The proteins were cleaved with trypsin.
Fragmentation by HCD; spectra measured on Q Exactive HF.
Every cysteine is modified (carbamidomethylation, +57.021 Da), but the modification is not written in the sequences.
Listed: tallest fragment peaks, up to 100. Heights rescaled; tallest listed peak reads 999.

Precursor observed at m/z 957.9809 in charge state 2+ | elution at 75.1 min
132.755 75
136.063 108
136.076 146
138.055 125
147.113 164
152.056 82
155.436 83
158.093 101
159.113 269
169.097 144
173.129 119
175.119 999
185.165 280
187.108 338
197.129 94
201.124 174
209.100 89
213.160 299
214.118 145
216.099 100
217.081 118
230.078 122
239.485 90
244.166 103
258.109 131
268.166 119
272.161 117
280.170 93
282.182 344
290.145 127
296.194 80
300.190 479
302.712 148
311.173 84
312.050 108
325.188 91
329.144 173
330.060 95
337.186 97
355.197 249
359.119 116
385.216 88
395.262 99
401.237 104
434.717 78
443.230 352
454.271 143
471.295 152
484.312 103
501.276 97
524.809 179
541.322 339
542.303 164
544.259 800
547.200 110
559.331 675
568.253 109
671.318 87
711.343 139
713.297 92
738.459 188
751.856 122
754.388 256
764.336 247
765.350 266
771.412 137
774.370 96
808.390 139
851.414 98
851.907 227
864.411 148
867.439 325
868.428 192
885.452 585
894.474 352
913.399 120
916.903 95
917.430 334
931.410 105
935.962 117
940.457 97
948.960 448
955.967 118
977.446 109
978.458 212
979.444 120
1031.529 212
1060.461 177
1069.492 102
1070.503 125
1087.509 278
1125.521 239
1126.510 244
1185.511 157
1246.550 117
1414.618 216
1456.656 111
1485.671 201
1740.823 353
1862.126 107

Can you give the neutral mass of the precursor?
Evaluating 2 × (m/z − 1.00728) gives 1913.947 Da.

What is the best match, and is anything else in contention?
VLSLATQDSDNPDLRDR (0.99)

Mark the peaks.
y1-NH3 = 158.093, LS-CO internal = 173.129, y1 = 175.119, a2 = 185.165, LS internal = 201.124, b2 = 213.160, DN internal = 230.078, SLA internal = 272.161, b3-H2O = 282.182, y2 = 290.145, b3 = 300.190, DLR internal = 385.216, b4-H2O = 395.262, b5 = 484.312, y4-H2O = 541.322, y4-NH3 = 542.303, y9++ = 544.259, y4 = 559.331, y13++ = 751.856, y6-NH3 = 754.388, y6 = 771.412, y14++ = 808.390, y15++ = 851.907, y7-H2O = 867.439, y7-NH3 = 868.428, y7 = 885.452, parent-H2O++ = 948.960, y9-H2O = 1069.492, y9-H2O isotope = 1070.503, y9 = 1087.509, y10-NH3 = 1185.511, y12-NH3 = 1414.618, y13-NH3 = 1485.671, b16 = 1740.823

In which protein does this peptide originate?
AP-1 complex subunit beta-1 (AP1B1, Q10567, Homo sapiens), residues 506 to 522 (shared; other genes: 2).

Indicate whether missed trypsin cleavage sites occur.
The sequence shows 1: after R15.